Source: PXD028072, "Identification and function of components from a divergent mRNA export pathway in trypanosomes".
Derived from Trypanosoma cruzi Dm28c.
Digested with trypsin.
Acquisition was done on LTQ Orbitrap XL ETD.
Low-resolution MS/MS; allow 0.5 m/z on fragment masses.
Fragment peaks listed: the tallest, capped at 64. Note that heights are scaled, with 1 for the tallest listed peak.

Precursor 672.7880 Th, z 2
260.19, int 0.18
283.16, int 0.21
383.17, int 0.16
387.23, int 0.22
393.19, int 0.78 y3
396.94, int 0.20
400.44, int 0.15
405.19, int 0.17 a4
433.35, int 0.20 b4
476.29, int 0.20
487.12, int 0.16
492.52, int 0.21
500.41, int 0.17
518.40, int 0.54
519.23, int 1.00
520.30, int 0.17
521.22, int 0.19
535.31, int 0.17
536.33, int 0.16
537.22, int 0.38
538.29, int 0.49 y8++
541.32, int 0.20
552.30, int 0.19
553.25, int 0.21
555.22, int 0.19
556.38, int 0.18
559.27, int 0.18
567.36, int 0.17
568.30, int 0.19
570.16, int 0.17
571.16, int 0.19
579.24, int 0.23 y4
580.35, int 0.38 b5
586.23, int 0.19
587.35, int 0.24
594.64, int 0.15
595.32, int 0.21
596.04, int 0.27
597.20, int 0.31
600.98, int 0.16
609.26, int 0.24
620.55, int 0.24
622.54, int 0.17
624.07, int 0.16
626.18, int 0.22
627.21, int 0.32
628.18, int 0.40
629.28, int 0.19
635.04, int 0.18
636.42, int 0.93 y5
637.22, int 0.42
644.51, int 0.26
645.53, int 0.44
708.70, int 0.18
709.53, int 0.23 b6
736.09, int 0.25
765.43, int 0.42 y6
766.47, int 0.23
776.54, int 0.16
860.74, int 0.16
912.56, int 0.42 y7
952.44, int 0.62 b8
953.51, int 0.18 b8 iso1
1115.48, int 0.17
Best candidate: [Gln->pyro-Glu]-QGTYFEGWSMR (0.98)
Chemical formula: C61H81N15O18S
Calculated monoisotopic mass: 1343.5605 Da
Precursor error: +0.7 ppm
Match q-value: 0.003
Observed mass: 1343.561 Da
Order taken from the database: Q1-T3, S9-R11